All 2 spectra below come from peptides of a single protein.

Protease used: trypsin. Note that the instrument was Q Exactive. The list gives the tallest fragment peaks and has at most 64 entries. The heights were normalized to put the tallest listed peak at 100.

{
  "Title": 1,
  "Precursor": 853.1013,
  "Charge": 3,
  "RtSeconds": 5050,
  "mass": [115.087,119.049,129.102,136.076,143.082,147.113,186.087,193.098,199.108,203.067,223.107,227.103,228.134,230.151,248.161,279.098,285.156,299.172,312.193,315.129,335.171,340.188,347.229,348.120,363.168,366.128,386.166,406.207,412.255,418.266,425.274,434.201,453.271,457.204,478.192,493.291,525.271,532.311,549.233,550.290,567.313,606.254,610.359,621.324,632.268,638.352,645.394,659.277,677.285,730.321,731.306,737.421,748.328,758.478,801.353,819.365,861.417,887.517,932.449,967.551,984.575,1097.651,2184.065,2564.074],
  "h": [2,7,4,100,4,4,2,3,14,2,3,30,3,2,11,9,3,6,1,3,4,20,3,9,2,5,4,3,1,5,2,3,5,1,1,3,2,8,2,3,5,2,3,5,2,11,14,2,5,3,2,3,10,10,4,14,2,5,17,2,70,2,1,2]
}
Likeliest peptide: AAGYADQAAIYDSYLPEILNAVTK, probability 0.99
Ions assigned: 147.11: y1 | 248.16: y2 | 347.23: y3 | 418.27: y4 | 532.31: y5 | 645.39: y6 | 758.48: y7 | 887.52: y8 | 984.58: y9 | 1097.65: y10 | 143.08: b2 | 363.17: b4 | 434.20: b5 | 549.23: b6 | 677.29: b7 | 748.33: b8 | 819.37: b9 | 932.45: b10 | 129.10: y1-H2O | 230.15: y2-H2O | 967.55: y9-NH3 | 659.28: b7-H2O | 730.32: b8-H2O | 731.31: b8-NH3 | 801.35: b9-H2O | 115.09: a2 | 335.17: a4 | 406.21: a5 | 186.09: internal NA | 199.11: internal PE-CO | 203.07: internal DS | 227.10: internal PE | 228.13: internal LN | 279.10: internal YD | 285.16: internal NAV | 299.17: internal LNA | 315.13: internal ADQ | 340.19: internal LPE | 348.12: internal YDS-H2O | 366.13: internal YDS | 386.17: internal ADQA | 412.26: internal ILNA | 453.27: internal LPEI | 478.19: internal YADQ | 567.31: internal PEILN | 638.35: internal PEILNA | 136.08: immonium Y

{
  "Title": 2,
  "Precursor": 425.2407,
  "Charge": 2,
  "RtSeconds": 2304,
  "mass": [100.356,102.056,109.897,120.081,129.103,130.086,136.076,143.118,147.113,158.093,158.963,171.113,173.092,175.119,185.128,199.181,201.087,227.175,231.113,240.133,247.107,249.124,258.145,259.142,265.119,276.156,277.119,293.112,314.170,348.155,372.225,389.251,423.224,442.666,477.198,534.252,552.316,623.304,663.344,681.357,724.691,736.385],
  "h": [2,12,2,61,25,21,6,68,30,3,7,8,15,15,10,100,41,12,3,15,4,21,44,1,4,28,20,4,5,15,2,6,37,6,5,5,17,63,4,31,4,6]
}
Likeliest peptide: LIAEFEK, probability 0.95
Ions assigned: 147.11: y1 | 276.16: y2 | 423.22: y3 | 623.30: y5 | 736.39: y6 | 227.18: b2 | 129.10: y1-H2O | 130.09: y1-NH3 | 258.15: y2-H2O | 534.25: y4-H2O | 199.18: a2 | 173.09: internal AE-CO | 185.13: internal IA | 201.09: internal AE | 249.12: internal EF-CO | 277.12: internal EF | 314.17: internal IAE | 348.16: internal AEF | 477.20: internal AEFE | 102.06: immonium E | 120.08: immonium F

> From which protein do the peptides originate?
ABC transporter substrate-binding protein (HMPREF9195_00521, A0AA87NSU5, Treponema medium).

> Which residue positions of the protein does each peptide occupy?
LIAEFEK (50-56), AAGYADQAAIYDSYLPEILNAVTK (113-136).

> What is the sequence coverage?
covered=31; length=434 residues; coverage=7%